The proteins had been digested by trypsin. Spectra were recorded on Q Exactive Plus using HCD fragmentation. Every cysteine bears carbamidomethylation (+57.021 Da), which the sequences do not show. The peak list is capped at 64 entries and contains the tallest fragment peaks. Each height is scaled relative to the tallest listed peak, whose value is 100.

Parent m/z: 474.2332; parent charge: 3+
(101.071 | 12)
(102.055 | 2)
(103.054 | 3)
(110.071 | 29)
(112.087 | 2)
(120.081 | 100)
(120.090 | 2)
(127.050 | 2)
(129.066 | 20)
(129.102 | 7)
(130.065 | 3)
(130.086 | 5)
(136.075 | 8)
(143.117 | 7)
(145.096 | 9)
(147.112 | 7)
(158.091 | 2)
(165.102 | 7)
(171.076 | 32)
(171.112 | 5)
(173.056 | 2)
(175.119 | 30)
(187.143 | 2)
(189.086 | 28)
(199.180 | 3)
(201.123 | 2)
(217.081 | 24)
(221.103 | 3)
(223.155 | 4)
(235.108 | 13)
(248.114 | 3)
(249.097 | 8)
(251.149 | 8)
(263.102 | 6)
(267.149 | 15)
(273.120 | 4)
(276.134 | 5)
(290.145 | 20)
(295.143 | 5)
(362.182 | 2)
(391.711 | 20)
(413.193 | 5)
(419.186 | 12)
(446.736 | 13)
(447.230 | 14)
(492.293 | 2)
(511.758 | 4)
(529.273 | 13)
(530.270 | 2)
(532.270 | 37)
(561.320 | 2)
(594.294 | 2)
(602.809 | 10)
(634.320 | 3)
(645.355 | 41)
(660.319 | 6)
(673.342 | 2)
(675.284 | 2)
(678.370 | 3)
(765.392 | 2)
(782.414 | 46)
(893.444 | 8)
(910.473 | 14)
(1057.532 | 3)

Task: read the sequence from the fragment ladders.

The neutral mass of the precursor (m/z 474.2332, 3+) is 1419.678 Da.

We read the y series from the C-terminus, starting from water plus a proton (19.018):
y1 175.119: +156.101 = R
y2 290.145: +115.026 = D
y3 419.186: +129.041 = E
y4 532.270: +113.084 = L/I
y5 645.355: +113.085 = L/I
y6 782.414: +137.059 = H
y7 910.473: +128.059 = Q
y8 1057.532: +147.059 = F
The last y ion falls 363.15 short of MH+, which corresponds to unidentified residues

Sequence with mass gaps: [363.15 Da]FQHLLEDR. Read L as L or I.

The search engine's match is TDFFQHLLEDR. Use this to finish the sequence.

TDF weighs 363.143, for the gap of 363.15.
The peptide's calculated mass is 1419.678 Da.

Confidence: 99%
What each peak is:
y1	175.119
y2	290.145
y3	419.186
y4	532.270
y5	645.355
y6	782.414
y6(2+)	391.711
y7	910.473
y8	1057.532
y8(2+)	529.273
y9(2+)	602.809
y10(2+)	660.319
b2	217.081
y1-NH3	158.091
y2-NH3	273.120
y6-NH3	765.392
y7-NH3	893.444
y7-H2O(2+)	446.736
y7-NH3(2+)	447.230
y9-NH3(2+)	594.294
a2	189.086
int HL-CO	223.155
int DF-CO	235.108
int HL	251.149
int DF	263.102
int FF-CO	267.149
int FQ	276.134
int FF	295.143
int FQH	413.193
int QHLL	492.293
Imm-Q	101.071
Imm-E	102.055
Imm-H	110.071
Imm-R-NH3	112.087
Imm-F	120.081